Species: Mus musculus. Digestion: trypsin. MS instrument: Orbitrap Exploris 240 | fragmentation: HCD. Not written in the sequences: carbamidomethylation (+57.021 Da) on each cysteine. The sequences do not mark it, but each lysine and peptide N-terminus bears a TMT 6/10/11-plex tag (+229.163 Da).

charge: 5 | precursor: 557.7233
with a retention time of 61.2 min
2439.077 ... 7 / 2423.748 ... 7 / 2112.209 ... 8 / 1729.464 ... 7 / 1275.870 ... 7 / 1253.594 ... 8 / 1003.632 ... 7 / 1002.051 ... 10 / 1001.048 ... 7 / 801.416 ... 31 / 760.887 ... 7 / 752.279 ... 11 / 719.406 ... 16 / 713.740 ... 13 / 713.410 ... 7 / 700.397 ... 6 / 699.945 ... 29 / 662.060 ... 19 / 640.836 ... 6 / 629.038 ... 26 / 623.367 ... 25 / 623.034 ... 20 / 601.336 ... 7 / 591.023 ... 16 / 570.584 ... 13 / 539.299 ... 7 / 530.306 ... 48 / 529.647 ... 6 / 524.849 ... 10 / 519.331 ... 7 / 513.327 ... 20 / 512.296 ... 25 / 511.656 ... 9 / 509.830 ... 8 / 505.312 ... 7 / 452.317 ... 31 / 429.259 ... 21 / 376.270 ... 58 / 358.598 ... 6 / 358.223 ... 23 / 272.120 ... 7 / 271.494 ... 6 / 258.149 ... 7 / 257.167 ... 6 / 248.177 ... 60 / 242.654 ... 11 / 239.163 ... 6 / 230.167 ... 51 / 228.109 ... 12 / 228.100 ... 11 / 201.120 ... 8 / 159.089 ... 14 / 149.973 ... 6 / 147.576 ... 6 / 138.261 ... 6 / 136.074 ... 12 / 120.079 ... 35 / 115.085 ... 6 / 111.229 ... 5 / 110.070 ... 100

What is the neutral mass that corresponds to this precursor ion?
The expression (m/z − 1.00728) × 5 evaluates to 2783.580 Da.

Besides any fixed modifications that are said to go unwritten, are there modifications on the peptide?
Modifications to report: none.

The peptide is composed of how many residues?
Residue count: 20.

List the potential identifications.
QATVGDVNTDRPGLLDLKGK (prob. 0.99)

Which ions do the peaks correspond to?
cleaved tag 230.167 | int. VGD 272.120 | b1 358.223 | y1 376.270 | b2 429.259 | y4++ 452.317 | y5++ 509.830 | b3-H2O 512.296 | b3 530.306 | y12+++ 591.023 | y13+++ 629.038 | y14+++ 662.060 | y9++ 699.945 | y15+++ 700.397 | y16+++ 719.406 | b6 801.416

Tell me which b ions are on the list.
b1, b2, b3 and b6.

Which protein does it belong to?
Acyl-CoA-binding protein (Dbi, P31786), residues 34 to 53.

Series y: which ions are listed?
y1, y4, y5, y9, y12, y13, y14, y15 and y16.